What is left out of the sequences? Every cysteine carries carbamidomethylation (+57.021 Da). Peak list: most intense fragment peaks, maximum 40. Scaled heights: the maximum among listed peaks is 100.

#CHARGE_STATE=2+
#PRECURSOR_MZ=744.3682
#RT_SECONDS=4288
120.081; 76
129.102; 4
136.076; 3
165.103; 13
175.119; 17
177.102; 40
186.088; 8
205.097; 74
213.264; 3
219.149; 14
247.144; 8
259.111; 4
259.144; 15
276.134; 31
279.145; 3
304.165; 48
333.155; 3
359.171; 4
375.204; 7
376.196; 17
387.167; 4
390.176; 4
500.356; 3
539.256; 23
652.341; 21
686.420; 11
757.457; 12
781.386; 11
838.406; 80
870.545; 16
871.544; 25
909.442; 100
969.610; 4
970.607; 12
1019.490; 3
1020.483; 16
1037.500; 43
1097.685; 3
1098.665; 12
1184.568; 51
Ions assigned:
mz,ion
175.119,y1
376.196,y4
539.256,y5
652.341,y6
781.386,y7
838.406,y8
909.442,y9
1037.500,y10
1184.568,y11
205.097,b2
304.165,b3
359.171,y4-NH3
1019.490,y10-H2O
1020.483,y10-NH3
177.102,a2
219.149,internal FV-CO
247.144,internal FV
276.134,internal FQ
375.204,internal VFQ
120.081,imm F
136.076,imm Y
Top hit: GFVFQAGEIYGGSR [0.99]
Monoisotopic mass: 1486.7205 Da
Mass error: +0.9 ppm
Matched intensity: 81%
Backbone bonds with an ion: 10 of 13
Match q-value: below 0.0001
Residues the ladder does not order: G1-F2, G11-S13

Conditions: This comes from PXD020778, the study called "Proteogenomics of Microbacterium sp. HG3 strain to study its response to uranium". Sample: Microbacterium sp. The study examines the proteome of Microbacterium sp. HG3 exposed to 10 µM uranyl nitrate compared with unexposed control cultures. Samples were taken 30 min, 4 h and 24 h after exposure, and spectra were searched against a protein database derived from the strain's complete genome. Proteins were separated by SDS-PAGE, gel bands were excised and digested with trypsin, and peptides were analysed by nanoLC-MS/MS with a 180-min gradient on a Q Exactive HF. Sample conditions: strain: HG3. Protease: trypsin. Recorded on Q Exactive HF.